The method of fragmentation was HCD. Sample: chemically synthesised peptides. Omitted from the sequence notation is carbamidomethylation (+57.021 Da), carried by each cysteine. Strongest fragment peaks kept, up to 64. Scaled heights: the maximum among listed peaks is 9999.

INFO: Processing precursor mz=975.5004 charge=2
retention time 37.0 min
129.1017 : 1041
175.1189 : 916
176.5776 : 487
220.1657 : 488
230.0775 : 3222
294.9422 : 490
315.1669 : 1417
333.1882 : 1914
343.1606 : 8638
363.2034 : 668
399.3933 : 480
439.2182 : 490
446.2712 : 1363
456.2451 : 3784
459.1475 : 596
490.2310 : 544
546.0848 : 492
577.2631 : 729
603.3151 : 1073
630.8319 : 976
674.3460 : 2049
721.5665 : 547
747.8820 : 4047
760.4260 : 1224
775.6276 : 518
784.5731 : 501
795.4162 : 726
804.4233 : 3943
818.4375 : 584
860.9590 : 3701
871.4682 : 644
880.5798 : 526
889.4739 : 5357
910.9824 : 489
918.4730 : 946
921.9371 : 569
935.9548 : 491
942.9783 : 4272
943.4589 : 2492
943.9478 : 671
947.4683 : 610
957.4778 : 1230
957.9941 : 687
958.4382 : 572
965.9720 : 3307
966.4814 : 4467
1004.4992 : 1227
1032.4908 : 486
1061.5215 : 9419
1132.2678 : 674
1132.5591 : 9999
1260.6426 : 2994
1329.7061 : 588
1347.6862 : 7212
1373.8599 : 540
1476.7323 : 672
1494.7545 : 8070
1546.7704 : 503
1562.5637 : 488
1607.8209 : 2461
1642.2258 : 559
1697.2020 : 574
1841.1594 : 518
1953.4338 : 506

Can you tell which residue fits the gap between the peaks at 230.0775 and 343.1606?
The gap amounts to 113.0831; the matching residue is leucine or isoleucine (L/I) at residue mass 113.0841.

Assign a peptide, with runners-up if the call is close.
NDIIFSKAGDESNIIASR (0.99)

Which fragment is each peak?
y1 at 175.1189 | y3 at 333.1882 | y4 at 446.2712 | y7 at 760.4260 | y9 at 1004.4992 | y11 at 1132.5591 | y12 at 1260.6426 | y12^2 at 630.8319 | y13 at 1347.6862 | y13^2 at 674.3460 | y14 at 1494.7545 | y14^2 at 747.8820 | y15 at 1607.8209 | y15^2 at 804.4233 | y16^2 at 860.9590 | y17^2 at 918.4730 | b2 at 230.0775 | b3 at 343.1606 | b4 at 456.2451 | b5 at 603.3151 | b7 at 818.4375 | b8 at 889.4739 | b10 at 1061.5215 | y14-18 at 1476.7323 | y15-18^2 at 795.4162 | b4-17 at 439.2182 | b8-18 at 871.4682 | a3 at 315.1669 | p-18^2 at 966.4814 | FSK internal at 363.2034